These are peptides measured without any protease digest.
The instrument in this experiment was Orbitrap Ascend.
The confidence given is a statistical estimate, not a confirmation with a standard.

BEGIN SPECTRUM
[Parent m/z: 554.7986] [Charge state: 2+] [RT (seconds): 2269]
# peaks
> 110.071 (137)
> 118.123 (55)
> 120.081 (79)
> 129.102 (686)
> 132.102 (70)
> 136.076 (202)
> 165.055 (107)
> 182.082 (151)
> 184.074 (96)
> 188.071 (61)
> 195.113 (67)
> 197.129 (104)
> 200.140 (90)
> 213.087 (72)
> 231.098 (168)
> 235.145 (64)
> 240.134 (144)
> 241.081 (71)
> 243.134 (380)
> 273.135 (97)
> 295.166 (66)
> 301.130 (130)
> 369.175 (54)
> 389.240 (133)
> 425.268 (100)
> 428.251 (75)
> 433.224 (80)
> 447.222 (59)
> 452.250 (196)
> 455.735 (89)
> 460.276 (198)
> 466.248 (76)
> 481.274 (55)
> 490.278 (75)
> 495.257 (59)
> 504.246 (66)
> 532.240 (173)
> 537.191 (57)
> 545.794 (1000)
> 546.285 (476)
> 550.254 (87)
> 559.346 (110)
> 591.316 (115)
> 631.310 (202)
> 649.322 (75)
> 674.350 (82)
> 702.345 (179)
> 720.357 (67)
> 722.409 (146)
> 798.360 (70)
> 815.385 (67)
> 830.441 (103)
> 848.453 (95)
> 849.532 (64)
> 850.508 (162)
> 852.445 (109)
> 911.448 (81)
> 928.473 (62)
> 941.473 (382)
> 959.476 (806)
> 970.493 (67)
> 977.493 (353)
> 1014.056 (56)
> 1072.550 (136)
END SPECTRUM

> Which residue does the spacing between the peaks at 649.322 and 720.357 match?
The observed gap, 71.035, agrees with the residue mass of alanine (A), 71.037.

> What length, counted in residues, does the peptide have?
Residues: 9.

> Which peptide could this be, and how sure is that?
EEKYVAKEL, probability 99%

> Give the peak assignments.
mz,ion
132.10,y1
136.08,immonium Y
200.14,internal AK
231.10,a2
241.08,b2-H2O
243.13,y2-H2O
369.18,b3-H2O
389.24,y3
428.25,internal VAKE
460.28,y4
481.27,y8-H2O 2+
490.28,y8 2+
532.24,b4-H2O
545.79,p-H2O 2+
546.29,p-NH3 2+
550.25,b4
559.35,y5
631.31,b5-H2O
649.32,b5
702.35,b6-H2O
720.36,b6
722.41,y6
830.44,b7-H2O
848.45,b7
850.51,y7
959.48,b8-H2O
977.49,b8

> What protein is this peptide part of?
Delta(14)-sterol reductase LBR (LBR, Q14739), residues 184 to 192.

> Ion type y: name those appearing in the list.
y1, y3, y4, y5, y6, y7 and y8.